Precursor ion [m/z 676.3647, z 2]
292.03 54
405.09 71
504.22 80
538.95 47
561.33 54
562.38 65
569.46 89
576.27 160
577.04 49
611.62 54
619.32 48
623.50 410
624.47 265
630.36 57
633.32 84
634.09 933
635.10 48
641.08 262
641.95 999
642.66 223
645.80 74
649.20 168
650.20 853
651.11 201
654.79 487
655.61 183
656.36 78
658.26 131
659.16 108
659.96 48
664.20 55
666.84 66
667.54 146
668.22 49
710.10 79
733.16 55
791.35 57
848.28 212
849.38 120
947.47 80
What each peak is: 292.03 [b2], 405.09 [b3], 504.22 [b4], 561.33 [b5], 562.38 [y5], 630.36 [b6-H2O], 633.32 [y6], 667.54 [parent-H2O++], 791.35 [y8], 848.28 [y9], 849.38 [y9 isotope], 947.47 [y10]
Leading candidate: [Carbamidomethyl]-SFLVGSAAQSLSK [very low]

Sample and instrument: Experimental condition: material: liver. The protease here was trypsin. Fragmentation by CID. MS2 resolution: low (0.5 m/z tolerance).